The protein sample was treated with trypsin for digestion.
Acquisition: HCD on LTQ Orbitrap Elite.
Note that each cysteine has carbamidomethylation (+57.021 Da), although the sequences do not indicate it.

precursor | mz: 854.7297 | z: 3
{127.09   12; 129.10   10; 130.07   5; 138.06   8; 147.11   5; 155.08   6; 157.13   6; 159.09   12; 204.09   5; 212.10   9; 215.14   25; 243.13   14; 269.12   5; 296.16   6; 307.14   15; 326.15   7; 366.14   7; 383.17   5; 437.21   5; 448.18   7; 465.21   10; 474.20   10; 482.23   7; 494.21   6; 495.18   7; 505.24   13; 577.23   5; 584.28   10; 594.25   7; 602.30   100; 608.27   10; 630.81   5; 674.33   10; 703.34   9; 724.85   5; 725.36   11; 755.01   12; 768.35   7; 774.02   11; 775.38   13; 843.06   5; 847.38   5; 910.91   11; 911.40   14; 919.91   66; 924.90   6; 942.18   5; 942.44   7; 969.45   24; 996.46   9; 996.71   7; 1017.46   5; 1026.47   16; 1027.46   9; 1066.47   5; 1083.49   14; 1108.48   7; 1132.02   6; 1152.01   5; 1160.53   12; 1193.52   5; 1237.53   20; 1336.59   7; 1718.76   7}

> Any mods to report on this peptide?
No, none.

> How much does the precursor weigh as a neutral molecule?
2561.167 Da = 3 × (m/z − 1.00728).

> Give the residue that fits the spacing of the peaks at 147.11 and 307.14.
Observed 160.03, residue mass 160.03, matched to cysteine (C) with carbamidomethylation.

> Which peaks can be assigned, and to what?
147.11 y1+ | 307.14 y2+ | 505.24 y4+ | 602.30 y5+ | 703.34 y6+ | 630.81 y11++ | 674.33 y12++ | 724.85 y13++ | 775.38 y14++ | 919.91 y16++ | 969.45 y17++ | 1026.47 y18++ | 1083.49 y19++ | 1132.02 y20++ | 755.01 y20+++ | 1160.53 y21++ | 774.02 y21+++ | 243.13 b2+ | 129.10 y1-H2O+ | 584.28 y5-H2O+ | 910.91 y16-H2O++ | 911.40 y16-NH3++ | 1017.46 y18-H2O++ | 1152.01 y21-NH3++ | 608.27 b6-NH3+ | 215.14 a2+ | 127.09 int GP-CO | 155.08 int GP | 212.10 int PN | 269.12 int GPN | 296.16 int TPP | 326.15 int PNN | 383.17 int GPNN | 159.09 imm(W)

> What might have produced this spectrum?
LEGPNNVECTTSGRWSATPPTCK
Confidence in the match: 0.99